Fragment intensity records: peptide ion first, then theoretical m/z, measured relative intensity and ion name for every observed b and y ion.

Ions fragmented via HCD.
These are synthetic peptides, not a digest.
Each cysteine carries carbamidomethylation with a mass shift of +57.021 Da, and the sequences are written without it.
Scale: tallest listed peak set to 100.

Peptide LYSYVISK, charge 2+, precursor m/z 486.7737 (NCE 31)
147.113	5	y1
234.145	24	y2
277.155	14	b2
347.229	27	y3
446.297	12	y4
609.361	10	y5
696.393	100	y6
859.456	39	y7

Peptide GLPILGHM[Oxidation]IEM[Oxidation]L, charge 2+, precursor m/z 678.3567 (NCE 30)
132.102	7	y1
171.113	16	b2
268.166	30	b3
279.137	69	y2
381.250	27	b4
408.180	16	y3
494.334	11	b5
593.304	100	y10++
805.358	7	y6
835.449	18	b8
862.380	35	y7
948.534	15	b9
975.464	37	y8
1077.576	28	b10
1088.548	6	y9
1185.601	20	y10

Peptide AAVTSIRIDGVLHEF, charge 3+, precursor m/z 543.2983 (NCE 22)
143.081	17	b2
166.086	5	y1
242.150	13	b3
343.198	5	b4
350.211	2	b7++
432.188	2	y3
543.291	37	y9++
545.272	2	y4
599.833	9	y10++
643.349	35	y11++
644.340	4	y5
693.872	100	y12++
701.362	2	y6
743.407	67	y13++
778.925	8	y14++

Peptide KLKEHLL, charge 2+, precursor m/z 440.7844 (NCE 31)
132.102	20	y1
242.186	20	b2
245.186	47	y2
318.695	31	b5++
370.281	8	b3
375.237	98	b6++
376.737	3	y6++
382.245	53	y3
499.324	5	b4
511.287	20	y4
636.383	64	b5
639.382	100	y5
749.467	14	b6
752.466	86	y6

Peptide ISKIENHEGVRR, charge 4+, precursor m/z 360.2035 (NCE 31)
175.119	15	y1
201.123	1	b2
244.159	5	y4++
251.809	3	y6+++
308.680	3	y5++
329.218	4	b3
370.532	2	y9+++
377.209	8	y6++
413.230	7	y10+++
434.231	20	y7++
442.241	11	y11+++
487.310	6	y4
498.752	47	y8++
555.294	100	y9++
616.353	2	y5
619.342	2	y10++

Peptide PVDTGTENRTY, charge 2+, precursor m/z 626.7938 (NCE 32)
182.081	1	y1
197.128	25	b2
312.155	27	b3
413.203	4	b4
439.230	2	y3
470.225	2	b5
485.733	1	b9++
536.257	3	b10++
553.273	15	y4
682.315	8	y5
783.363	11	y6
840.385	33	y7
941.432	52	y8
1056.459	100	y9
1155.528	25	y10

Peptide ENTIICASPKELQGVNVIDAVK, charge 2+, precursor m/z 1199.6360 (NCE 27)
317.218	75	y3
345.140	75	b3
432.245	75	y4
458.225	100	b4
545.329	50	y5
571.309	50	b5
758.441	50	y7
914.531	75	y9
927.475	25	b17++
1042.589	25	y10
1155.673	25	y11
1509.864	75	y14
1596.896	50	y15
1827.963	25	y17

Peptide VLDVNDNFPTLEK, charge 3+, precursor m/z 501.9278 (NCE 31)
147.113	53	y1
213.160	78	b2
276.155	50	y2
294.174	9	y5++
328.187	100	b3
389.239	22	y3
427.255	25	b4
490.287	12	y4
541.298	16	b5
587.340	78	y5
656.325	38	b6
734.408	16	y6
770.368	41	b7
963.478	12	y8
1077.521	12	y9

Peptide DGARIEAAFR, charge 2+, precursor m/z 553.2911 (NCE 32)
173.056	3	b2
175.119	12	y1
244.093	1	b3
322.187	1	y2
393.224	2	y3
400.194	2	b4
464.262	8	y4
495.778	100	y9++
593.304	9	y5
642.321	4	b6
706.388	10	y6
713.358	3	b7
784.395	10	b8
931.463	5	b9

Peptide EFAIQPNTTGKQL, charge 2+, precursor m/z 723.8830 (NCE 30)
132.102	2	y1
260.160	7	y2
277.118	31	b2
348.155	67	b3
388.255	4	y3
429.738	4	y8++
445.277	12	y4
461.239	14	b4
493.767	1	y9++
546.325	6	y5
589.298	5	b5
647.372	8	y6
761.415	3	y7
858.468	100	y8
986.527	9	y9
1099.611	7	y10
1170.648	7	y11
1187.605	1	b11

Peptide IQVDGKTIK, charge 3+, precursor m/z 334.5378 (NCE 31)
147.113	100	y1
242.150	26	b2
245.173	2	y4++
260.197	23	y2
273.684	40	y5++
331.198	24	y6++
341.218	2	b3
361.245	52	y3
380.732	11	y7++
489.340	7	y4
546.361	48	y5
661.388	99	y6
742.409	5	b7
760.456	8	y7

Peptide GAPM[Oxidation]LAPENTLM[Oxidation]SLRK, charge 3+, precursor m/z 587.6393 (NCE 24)
602.821	75	y10++
638.340	75	y11++
694.882	100	y12++
768.400	50	y13++
816.926	75	y14++

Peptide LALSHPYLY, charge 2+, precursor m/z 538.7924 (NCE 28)
182.081	82	y1
185.128	64	b2
295.165	25	y2
298.213	4	b3
391.713	13	b7++
446.732	3	y7++
448.255	6	b8++
522.303	20	b5
555.281	35	y4
619.356	3	b6
692.340	8	y5
779.372	26	y6
782.420	61	b7
892.456	100	y7
895.504	63	b8
963.493	60	y8

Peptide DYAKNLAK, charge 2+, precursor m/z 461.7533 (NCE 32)
147.113	41	y1
218.150	20	y2
279.098	30	b2
322.708	11	y6++
331.234	10	y3
350.135	9	b3
404.240	35	y7++
445.277	28	y4
478.230	5	b4
573.372	41	y5
592.273	14	b5
644.409	100	y6
705.357	17	b6
776.394	8	b7